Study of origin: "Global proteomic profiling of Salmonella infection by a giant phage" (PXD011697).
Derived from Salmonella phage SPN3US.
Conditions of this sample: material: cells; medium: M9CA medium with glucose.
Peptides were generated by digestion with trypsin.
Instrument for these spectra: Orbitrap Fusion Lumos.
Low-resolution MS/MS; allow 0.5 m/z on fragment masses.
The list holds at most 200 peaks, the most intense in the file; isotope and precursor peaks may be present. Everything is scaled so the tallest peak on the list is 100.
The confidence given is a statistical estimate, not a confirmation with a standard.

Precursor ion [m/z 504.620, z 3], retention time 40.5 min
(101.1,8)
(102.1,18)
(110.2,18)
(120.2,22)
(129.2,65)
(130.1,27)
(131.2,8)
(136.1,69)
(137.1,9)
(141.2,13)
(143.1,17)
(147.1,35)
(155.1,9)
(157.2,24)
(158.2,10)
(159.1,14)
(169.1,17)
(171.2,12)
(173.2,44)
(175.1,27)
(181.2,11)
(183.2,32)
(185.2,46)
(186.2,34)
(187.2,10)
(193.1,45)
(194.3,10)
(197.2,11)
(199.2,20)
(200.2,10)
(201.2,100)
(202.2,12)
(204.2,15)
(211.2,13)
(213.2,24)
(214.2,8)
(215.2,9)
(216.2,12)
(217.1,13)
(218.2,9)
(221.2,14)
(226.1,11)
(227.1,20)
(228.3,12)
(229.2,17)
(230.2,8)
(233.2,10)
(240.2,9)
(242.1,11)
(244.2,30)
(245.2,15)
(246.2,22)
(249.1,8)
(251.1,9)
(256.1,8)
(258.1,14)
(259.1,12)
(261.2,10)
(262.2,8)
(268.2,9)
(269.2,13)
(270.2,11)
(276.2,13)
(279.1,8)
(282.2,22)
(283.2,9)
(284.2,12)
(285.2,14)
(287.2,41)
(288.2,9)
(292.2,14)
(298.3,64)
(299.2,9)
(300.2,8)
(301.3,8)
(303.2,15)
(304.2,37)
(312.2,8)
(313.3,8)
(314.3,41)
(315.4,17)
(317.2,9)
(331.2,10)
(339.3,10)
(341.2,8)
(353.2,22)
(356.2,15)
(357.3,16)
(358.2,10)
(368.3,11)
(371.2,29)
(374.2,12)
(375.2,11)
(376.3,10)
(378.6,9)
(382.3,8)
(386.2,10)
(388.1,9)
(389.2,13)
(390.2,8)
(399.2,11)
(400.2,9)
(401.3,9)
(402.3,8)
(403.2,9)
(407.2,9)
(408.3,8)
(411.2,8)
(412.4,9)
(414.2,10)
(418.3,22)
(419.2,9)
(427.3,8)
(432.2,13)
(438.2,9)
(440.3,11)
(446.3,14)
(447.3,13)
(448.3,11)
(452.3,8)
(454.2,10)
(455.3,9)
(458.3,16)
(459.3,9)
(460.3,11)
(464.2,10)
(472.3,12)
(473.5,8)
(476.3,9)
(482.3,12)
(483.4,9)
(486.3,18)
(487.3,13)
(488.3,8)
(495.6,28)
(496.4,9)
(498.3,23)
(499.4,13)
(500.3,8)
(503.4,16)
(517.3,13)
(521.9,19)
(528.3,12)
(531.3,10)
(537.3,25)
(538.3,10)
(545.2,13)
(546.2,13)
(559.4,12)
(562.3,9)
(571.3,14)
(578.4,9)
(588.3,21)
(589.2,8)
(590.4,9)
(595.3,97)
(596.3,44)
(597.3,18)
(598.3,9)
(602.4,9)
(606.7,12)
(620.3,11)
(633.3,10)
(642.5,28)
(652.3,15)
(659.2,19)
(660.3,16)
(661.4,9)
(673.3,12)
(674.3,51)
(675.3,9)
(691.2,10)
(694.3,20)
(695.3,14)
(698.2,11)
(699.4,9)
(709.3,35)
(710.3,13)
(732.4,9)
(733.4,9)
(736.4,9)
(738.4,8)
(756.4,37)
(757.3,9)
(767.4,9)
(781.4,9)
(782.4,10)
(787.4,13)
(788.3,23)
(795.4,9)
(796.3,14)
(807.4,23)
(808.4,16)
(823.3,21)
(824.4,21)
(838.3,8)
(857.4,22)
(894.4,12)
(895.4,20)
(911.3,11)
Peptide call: EVAAVK[Carbamidomethyl]TPAAVSSPK
Estimated confidence: 90%
Chemical formula: C66H114N18O22 | Share of listed intensity explained: 13% | Measured neutral mass: 1510.838 Da | Residues the ladder does not order: E1-V2, K6-P8, V11-S12
Ions assigned: [(147.1, "y(1)"), (244.2, "y(2)"), (331.2, "y(3)"), (517.3, "y(5)"), (588.3, "y(6)"), (521.9, "y(10)^2"), (229.2, "b(2)"), (371.2, "b(4)"), (427.3, "b(8)^2"), (129.2, "y(1)-18"), (102.1, "a(1)"), (201.2, "a(2)"), (571.3, "y(11)^2 or y(6)-17"), (756.4, "y(8) or b(7)"), (589.2, "y(6) iso1")]